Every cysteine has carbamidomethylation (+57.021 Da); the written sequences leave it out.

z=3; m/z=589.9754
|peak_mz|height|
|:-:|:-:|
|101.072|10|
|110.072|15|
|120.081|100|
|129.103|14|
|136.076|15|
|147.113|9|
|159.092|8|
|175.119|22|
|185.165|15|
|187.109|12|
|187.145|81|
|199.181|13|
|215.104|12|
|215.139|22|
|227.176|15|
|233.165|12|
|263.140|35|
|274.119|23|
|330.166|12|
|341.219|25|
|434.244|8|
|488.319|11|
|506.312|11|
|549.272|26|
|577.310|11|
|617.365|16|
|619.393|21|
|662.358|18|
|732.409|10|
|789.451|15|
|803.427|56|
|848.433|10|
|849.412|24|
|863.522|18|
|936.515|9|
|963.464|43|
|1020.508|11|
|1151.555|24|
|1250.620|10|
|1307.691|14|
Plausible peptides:
  GSFILVMDADLQHPPK (highly likely)
PTMs: none | Molecular formula: C80H126N20O23S | Theoretical neutral mass: 1766.9025 Da | Intensity explained: 37% | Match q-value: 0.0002 | Protein match: Dolichol-phosphate mannosyltransferase subunit 1 (Tb10.70.2610, Q38BE0) | Taxon: Trypanosoma brucei | Observed mass: 1766.904 Da | Residues the ladder does not order: G1-L5, D8-H13
Labelled peaks: y1 at 147.113, y3 at 341.219, y9 at 1020.508, y10 at 1151.555, y11 at 1250.620, b6 at 617.365, y1-H2O at 129.103, y14-H2O²⁺ at 803.427, b3-H2O at 274.119, imm(Q) at 101.072, imm(H) at 110.072, imm(F) at 120.081

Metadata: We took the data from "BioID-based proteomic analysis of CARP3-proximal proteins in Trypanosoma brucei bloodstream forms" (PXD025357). Sample organism: Trypanosoma brucei. Digestion enzyme: trypsin. For these measurements the instrument was Q Exactive. Peaks come from MaxQuant's processed lists, in which most multiply charged fragments are given as 1+.